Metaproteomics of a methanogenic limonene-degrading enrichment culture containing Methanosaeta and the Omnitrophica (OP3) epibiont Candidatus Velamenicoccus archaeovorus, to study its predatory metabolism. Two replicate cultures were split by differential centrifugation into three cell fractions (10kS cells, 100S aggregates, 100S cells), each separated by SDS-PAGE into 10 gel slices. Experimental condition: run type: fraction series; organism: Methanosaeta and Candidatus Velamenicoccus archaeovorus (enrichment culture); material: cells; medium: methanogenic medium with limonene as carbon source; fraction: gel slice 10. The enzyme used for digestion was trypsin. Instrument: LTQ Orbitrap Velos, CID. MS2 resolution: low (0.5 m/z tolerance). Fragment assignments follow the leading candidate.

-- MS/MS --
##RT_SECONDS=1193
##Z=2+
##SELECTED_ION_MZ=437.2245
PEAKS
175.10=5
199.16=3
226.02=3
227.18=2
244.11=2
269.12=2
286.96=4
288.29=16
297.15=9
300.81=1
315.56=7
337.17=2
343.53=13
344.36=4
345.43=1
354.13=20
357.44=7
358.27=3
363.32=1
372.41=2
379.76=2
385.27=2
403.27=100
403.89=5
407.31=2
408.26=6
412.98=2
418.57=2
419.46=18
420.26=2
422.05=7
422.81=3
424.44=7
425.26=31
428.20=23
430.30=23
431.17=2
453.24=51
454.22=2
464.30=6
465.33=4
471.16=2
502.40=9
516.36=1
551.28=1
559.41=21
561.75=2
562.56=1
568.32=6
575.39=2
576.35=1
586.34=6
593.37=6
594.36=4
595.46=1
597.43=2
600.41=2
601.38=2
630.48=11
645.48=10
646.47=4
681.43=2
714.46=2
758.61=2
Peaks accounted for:
y1: 175.10
b2: 244.11
y2: 288.29
b3-18: 297.15
b4-18: 354.13
y3: 403.27
p-18(2+): 428.20
b5-18: 453.24
y4: 502.40
y5: 559.41
b6-18: 568.32
b6: 586.34
y6: 630.48
b7-18: 681.43
Matches:
1) ENAGVDLR [firm]
Molecular formula: C35H60N12O14 | Share of listed intensity explained: 56% | Bonds covered: 6 of 7 | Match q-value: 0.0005 | Residues whose order the peaks leave open: E1-N2